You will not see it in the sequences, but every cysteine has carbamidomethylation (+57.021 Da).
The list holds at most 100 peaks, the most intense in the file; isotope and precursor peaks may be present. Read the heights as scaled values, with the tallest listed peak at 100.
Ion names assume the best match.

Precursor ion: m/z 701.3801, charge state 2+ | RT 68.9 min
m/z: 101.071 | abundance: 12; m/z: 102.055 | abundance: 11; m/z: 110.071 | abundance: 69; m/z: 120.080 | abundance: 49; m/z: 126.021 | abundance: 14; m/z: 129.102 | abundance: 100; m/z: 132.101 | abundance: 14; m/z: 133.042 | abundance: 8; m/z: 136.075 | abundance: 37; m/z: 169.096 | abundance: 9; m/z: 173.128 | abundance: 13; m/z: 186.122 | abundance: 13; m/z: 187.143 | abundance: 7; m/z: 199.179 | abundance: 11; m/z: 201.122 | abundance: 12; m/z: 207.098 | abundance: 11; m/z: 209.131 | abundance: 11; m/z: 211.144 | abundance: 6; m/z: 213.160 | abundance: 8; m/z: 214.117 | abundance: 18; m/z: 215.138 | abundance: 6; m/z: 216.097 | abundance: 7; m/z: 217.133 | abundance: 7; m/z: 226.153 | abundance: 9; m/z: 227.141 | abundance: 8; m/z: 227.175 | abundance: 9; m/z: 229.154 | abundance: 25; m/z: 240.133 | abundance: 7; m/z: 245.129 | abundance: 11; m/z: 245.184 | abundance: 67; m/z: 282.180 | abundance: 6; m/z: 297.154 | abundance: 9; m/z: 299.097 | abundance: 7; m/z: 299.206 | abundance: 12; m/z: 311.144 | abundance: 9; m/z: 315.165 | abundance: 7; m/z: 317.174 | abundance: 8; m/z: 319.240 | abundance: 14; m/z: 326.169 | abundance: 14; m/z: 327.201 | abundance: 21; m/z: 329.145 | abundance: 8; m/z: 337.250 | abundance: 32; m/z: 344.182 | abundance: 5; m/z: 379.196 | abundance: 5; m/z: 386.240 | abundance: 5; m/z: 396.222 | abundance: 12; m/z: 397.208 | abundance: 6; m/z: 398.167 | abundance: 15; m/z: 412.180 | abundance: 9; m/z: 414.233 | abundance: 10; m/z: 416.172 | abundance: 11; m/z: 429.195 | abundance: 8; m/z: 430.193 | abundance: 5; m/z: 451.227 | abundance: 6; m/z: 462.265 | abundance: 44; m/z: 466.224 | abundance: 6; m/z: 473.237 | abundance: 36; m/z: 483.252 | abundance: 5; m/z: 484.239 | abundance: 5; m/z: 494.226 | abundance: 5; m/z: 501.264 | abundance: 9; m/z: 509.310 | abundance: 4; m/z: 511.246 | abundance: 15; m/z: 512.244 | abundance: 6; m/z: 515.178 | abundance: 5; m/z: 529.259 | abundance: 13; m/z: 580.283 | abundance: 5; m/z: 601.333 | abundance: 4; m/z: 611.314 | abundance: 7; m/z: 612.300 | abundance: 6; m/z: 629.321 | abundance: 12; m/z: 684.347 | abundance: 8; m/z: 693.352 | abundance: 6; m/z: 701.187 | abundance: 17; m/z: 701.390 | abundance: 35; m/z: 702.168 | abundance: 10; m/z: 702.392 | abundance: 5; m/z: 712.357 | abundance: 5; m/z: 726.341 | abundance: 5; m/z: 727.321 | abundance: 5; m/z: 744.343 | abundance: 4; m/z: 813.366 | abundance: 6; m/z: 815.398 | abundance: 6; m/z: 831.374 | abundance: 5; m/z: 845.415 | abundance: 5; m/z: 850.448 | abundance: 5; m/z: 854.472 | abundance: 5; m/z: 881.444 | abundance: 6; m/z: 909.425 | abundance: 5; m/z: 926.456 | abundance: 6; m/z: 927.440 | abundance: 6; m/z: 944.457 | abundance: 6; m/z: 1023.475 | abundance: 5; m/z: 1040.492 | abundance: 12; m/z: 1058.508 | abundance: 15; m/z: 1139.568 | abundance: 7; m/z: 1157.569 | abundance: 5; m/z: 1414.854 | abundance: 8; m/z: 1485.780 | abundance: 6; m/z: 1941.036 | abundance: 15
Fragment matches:
ion	m/z
y(1)	132.101
y(2)	245.184
b(3)	329.145
b(4)	416.172
b(5)	529.259
b(7)	744.343
b(8)	831.374
b(9)	944.457
b(11)	1058.508
b(12)	1157.569
y(2)-H2O	227.175
b(4)-H2O	398.167
b(5)-H2O	511.246
b(7)-H2O	726.341
b(7)-NH3	727.321
b(8)-H2O	813.366
b(9)-H2O	926.456
b(9)-NH3	927.440
b(11)-H2O	1040.492
b(12)-H2O	1139.568
a(5)	501.264
immonium Q	101.071
Leading candidate: VDNSISQSIGGVIL
P(correct): 99%
Other contenders: none in contention
Modified residues: none
Explained intensity: 20%
Bonds covered: 9 of 13
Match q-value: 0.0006
Species: Mus musculus
Stretches of unproven order: V1-N3, S6-Q7

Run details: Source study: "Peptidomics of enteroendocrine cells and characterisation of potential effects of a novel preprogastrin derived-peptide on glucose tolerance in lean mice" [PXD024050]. The sample derives from Mus musculus. The peptides were not produced by a protease digestion step. Instrument = Q Exactive.